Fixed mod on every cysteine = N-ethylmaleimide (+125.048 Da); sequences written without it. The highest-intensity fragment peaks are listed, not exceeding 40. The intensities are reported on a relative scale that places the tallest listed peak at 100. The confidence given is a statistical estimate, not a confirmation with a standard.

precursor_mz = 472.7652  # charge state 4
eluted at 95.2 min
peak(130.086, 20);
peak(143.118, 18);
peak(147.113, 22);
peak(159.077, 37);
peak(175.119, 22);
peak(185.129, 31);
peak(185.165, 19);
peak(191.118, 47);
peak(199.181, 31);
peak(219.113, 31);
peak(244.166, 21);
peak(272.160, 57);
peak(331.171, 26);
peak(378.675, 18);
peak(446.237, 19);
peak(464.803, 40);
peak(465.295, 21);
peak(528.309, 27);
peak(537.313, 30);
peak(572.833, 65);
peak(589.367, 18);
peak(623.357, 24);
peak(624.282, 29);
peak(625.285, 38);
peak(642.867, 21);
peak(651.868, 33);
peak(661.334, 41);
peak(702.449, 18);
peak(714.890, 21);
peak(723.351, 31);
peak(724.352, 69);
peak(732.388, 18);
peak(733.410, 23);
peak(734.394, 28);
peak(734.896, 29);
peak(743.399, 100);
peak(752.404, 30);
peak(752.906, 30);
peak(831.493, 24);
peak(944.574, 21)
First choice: TGLIGGSGTAEIELKKGEK (0.99)
Mods: none; Formula: C81H142N22O29; Matched intensity: 50%; Cleavages seen: 12 of 18; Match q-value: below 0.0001; Protein's organism: Drosophila melanogaster; Neutral mass: 1887.032 Da
Identified fragments:
peak(130.086, 20) y1-NH3;
peak(143.118, 18) ?;
peak(147.113, 22) y1;
peak(159.077, 37) b2;
peak(175.119, 22) ?;
peak(185.129, 31) ?;
peak(185.165, 19) ?;
peak(191.118, 47) ?;
peak(199.181, 31) ?;
peak(219.113, 31) ?;
peak(244.166, 21) a3;
peak(272.160, 57) b3;
peak(331.171, 26) ?;
peak(378.675, 18) ?;
peak(446.237, 19) ?;
peak(464.803, 40) ?;
peak(465.295, 21) ?;
peak(528.309, 27) y9-H2O^2;
peak(537.313, 30) y9^2;
peak(572.833, 65) y10^2;
peak(589.367, 18) y5;
peak(623.357, 24) y11^2;
peak(624.282, 29) ?;
peak(625.285, 38) ?;
peak(642.867, 21) y12-H2O^2;
peak(651.868, 33) y12^2;
peak(661.334, 41) ?;
peak(702.449, 18) y6;
peak(714.890, 21) y14-H2O^2;
peak(723.351, 31) ?;
peak(724.352, 69) ?;
peak(732.388, 18) ?;
peak(733.410, 23) ?;
peak(734.394, 28) ?;
peak(734.896, 29) ?;
peak(743.399, 100) y15-H2O^2;
peak(752.404, 30) y15^2;
peak(752.906, 30) y15^2 M+1;
peak(831.493, 24) y7;
peak(944.574, 21) y8

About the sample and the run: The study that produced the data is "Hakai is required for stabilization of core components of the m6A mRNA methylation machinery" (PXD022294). In terms of species, the sample is from Drosophila melanogaster. Sample conditions: strain: S2R+; material: cells; genotype: control knockdown (lacZ dsRNA). Digested with trypsin. Spectra from Q Exactive Plus, fragmentation method HCD.